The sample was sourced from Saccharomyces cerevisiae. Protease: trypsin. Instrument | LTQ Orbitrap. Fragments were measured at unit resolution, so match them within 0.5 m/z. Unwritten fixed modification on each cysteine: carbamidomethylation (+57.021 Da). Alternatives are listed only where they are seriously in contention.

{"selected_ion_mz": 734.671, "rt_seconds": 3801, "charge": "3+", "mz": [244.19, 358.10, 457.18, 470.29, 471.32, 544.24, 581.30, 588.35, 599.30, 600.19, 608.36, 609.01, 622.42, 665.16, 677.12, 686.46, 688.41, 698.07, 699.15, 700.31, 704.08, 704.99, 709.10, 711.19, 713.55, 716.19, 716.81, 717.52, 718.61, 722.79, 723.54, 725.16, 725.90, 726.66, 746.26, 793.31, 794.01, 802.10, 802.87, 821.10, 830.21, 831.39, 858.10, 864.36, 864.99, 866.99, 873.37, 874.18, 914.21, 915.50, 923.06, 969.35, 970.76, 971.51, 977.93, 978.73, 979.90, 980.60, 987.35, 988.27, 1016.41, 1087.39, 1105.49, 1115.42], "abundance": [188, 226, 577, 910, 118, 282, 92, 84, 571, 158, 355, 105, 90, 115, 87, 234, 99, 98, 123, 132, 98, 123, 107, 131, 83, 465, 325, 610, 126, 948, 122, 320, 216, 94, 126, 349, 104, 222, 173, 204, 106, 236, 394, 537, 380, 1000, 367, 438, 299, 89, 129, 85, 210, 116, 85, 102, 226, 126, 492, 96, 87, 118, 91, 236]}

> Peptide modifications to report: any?
Negative.

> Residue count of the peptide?
Peptide length = 20 residues.

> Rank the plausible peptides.
NDQVSGSDAIQQQTMEPEPK
Probability: 0.99

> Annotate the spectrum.
866.99: b16(2+) | 470.29: y4 | 457.18: b4 | 599.30: y5 | 987.35: b10 or y18(2+) | 858.10: b16-H2O(2+) | 873.37: y16(2+) | 608.36: y10(2+) | 793.31: b15-H2O(2+) | 544.24: b5 | 831.39: y7 | 1115.42: b11 | 686.46: b13(2+) | 979.90: b18(2+) | 358.10: b3 | 244.19: y2 | 600.19: y5 isotope | 700.31: y12(2+) | 923.06: y17(2+) | 471.32: y4 isotope | 1087.39: y9 | 830.21: y15(2+) | 688.41: b7 | 581.30: y5-H2O | 622.42: b12(2+) | 915.50: b17(2+)

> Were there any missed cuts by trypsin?
No site was missed.

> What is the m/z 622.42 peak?
What appears at m/z 622.42 is b12(2+), namely the first 12 residues (NDQVSGSDAIQQ), charge 2+.

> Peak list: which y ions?
y2, y4, y5, y7, y9, y10, y12, y15, y16 and y17.